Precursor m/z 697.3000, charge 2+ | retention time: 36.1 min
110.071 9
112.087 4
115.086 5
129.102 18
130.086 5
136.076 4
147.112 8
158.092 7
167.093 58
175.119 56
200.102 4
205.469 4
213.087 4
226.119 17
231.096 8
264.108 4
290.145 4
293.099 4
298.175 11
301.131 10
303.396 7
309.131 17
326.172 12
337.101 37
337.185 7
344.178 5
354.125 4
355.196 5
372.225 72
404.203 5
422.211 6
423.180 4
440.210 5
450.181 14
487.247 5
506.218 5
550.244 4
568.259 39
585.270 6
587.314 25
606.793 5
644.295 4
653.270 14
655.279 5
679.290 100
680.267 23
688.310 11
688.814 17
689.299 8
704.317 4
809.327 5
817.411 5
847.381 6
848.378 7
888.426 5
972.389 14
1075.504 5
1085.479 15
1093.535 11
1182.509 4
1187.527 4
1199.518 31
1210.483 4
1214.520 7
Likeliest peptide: H(cam)NLYSSESEDR
Conf.: 65%
Competing matches: (cam)-HNLYSSESEDR (confidence 25%)
Same sequence; the site is what is uncertain.
Source protein: Nicotinamide/nicotinic acid mononucleotide adenylyltransferase 1 (NMNAT1, Q9HAN9); Species: Homo sapiens; Observed mass: 1392.585 Da
Fragment assignments (best match): 110.071 (Imm-H) | 112.087 (Imm-R-NH3) | 136.076 (Imm-Y) | 158.092 (y(1)-NH3) | 167.093 (a(1)) | 175.119 (y(1)) | 290.145 (y(2)) | 309.131 (b(2)) | 404.203 (b(3)-H2O) | 422.211 (b(3)) | 506.218 (y(4)) | 568.259 (b(4)-NH3) | 585.270 (b(4)) | 655.279 (b(5)-NH3) | 809.327 (y(7)) | 972.389 (y(8)) | 1085.479 (y(9)) | 1182.509 (y(10)-NH3) | 1199.518 (y(10))

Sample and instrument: The sample was obtained from Homo sapiens. The sample: material: cells; extract: anti-Flag immunoprecipitation. The proteins had been digested by trypsin. Peptides were fragmented with HCD and the spectra were recorded on Q Exactive HF.